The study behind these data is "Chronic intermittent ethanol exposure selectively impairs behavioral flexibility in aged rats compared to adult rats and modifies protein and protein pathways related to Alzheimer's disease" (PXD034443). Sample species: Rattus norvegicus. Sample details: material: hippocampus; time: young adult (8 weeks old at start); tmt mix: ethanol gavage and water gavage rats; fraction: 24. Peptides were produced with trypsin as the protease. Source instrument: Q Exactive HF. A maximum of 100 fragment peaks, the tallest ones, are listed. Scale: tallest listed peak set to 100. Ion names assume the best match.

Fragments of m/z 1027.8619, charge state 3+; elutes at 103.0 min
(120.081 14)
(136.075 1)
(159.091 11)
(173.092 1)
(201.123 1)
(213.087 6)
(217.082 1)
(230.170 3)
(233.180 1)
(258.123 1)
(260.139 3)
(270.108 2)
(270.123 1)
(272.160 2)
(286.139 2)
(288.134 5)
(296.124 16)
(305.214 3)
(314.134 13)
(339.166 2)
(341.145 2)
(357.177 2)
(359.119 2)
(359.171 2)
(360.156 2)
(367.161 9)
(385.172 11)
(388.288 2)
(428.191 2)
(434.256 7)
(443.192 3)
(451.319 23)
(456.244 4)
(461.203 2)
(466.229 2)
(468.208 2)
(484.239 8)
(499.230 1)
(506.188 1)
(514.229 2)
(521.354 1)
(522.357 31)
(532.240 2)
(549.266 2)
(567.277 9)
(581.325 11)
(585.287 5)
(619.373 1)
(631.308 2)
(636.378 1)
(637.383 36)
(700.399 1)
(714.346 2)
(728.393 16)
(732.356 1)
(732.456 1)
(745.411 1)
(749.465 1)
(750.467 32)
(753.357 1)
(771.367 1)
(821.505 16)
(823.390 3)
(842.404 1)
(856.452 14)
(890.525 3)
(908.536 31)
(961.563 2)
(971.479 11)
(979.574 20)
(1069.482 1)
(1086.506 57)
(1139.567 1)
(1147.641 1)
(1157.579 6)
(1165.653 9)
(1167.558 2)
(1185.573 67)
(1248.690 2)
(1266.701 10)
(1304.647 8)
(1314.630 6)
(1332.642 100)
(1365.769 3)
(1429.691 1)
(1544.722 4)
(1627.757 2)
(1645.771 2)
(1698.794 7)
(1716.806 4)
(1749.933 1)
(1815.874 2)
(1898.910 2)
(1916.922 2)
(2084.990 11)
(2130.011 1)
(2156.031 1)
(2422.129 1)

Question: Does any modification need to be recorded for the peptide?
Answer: The answer is yes: a TMTpro tag on the N-terminus and a TMTpro tag on K22.

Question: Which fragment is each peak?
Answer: 451.319 [y1], 522.357 [y2], 637.383 [y3], 750.467 [y4], 821.505 [y5], 908.536 [y6], 979.574 [y7], 1165.653 [y8], 1266.701 [y9], 1365.769 [y10], 1749.933 [y14], 434.256 [b1], 581.325 [b2], 728.393 [b3], 856.452 [b4], 971.479 [b5], 1086.506 [b6], 1185.573 [b7], 1332.642 [b8], 1429.691 [b9], 1544.722 [b10], 1645.771 [b11], 1716.806 [b12], 1815.874 [b13], 1916.922 [b14], 619.373 [y3-H2O], 732.456 [y4-H2O], 890.525 [y6-H2O], 961.563 [y7-H2O], 1147.641 [y8-H2O], 1248.690 [y9-H2O], 1069.482 [b6-NH3], 1167.558 [b7-H2O], 1314.630 [b8-H2O], 1627.757 [b11-H2O], 1698.794 [b12-H2O], 1898.910 [b14-H2O], 2084.990 [b15-H2O], 2156.031 [b16-H2O], 700.399 [a3], 1157.579 [a7], 1304.647 [a8], 173.092 [int(TA)], 201.123 [int(VT)], 213.087 [int(PD)], 217.082 [int(DT)], 258.123 [int(WA)], 260.139 [int(TW-CO)], 270.123 [int(TW-H2O)], 272.160 [int(TAV)], 288.134 [int(TW)], 296.124 [int(PDT-H2O)], 314.134 [int(PDT)], 359.119 [int(QDD)], 359.171 [int(TWA)], 360.156 [int(FPD)], 385.172 [int(PDTA)], 461.203 [int(FPDT)], 484.239 [int(PDTAV)], 506.188 [int(FQDD)], 585.287 [int(PDTAVT)], 120.081 [immonium F], 159.091 [immonium W], 305.214 [whole tag]

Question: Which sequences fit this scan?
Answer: (tmtpro)-EFFQDDVFPDTAVTWASALDAK(tmtpro) (confidence 0.99)

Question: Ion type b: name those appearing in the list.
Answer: b1, b2, b3, b4, b5, b6, b7, b8, b9, b10, b11, b12, b13 and b14.

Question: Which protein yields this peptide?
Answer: Coronin-7 (Coro7, O35828), residues 818 to 839.